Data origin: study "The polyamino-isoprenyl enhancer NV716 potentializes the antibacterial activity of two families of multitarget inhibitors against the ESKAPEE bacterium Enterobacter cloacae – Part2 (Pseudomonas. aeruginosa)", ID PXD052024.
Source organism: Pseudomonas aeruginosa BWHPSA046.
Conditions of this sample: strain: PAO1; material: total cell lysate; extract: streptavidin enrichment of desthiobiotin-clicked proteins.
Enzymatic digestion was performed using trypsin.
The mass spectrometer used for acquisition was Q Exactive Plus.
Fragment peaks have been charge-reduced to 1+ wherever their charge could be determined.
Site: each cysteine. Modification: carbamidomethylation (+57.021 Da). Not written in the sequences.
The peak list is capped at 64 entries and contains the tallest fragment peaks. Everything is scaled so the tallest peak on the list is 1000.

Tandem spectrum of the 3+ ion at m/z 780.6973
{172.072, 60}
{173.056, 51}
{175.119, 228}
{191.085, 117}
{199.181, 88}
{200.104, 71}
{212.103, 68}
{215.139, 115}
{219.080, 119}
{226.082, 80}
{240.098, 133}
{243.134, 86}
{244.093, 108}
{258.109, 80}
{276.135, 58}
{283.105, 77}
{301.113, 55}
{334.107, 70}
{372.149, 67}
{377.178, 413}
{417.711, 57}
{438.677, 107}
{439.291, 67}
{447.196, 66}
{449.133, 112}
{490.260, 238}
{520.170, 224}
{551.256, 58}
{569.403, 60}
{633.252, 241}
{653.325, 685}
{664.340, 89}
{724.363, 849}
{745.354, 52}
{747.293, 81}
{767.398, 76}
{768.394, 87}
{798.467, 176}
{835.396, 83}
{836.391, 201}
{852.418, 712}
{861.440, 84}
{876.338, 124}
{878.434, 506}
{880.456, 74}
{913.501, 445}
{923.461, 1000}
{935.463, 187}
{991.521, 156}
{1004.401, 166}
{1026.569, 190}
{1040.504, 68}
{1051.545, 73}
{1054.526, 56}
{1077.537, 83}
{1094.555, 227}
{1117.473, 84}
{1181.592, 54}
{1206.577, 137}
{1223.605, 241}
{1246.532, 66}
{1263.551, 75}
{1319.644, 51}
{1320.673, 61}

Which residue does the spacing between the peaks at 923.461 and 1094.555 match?
A gap of 171.094 fits lysine (K) with carbamylation, residue mass 171.101.

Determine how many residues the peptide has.
It contains 20 residues.

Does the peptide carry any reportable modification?
Yep: oxidation on M1 and carbamylation on K12.

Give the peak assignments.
{"175.119": "y(1)", "377.178": "y(3)", "490.260": "y(4)", "653.325": "y(5)", "724.363": "y(6)", "852.418": "y(7)", "923.461": "y(8)", "1094.555": "y(9)", "1223.605": "y(10)", "219.080": "b(2)", "334.107": "b(3)", "449.133": "b(4)", "520.170": "b(5)", "633.252": "b(6)", "747.293": "b(7)", "876.338": "b(8)", "1004.401": "b(9)", "1117.473": "b(10)", "1246.532": "b(11)", "835.396": "y(7)-NH3", "417.711": "y(7)-H2O²⁺", "1077.537": "y(9)-NH3", "1206.577": "y(10)-NH3", "1319.644": "y(11)-NH3", "191.085": "a(2)", "200.104": "int AQ", "215.139": "int LE-CO", "226.082": "int NE-H2O", "240.098": "int EQ-H2O", "243.134": "int LE", "244.093": "int NE", "258.109": "int EQ", "372.149": "int NEQ"}

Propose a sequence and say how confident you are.
M[+15.9949]ADDALNEQLEK[+43.0058]AQAYISDR
Chance of being right: 90%

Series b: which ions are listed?
b2, b3, b4, b5, b6, b7, b8, b9, b10 and b11.

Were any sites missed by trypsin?
No, none.

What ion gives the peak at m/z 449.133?
Peak at m/z 449.133, assigned b(4): the first 4 residues (MADD), charge 1+.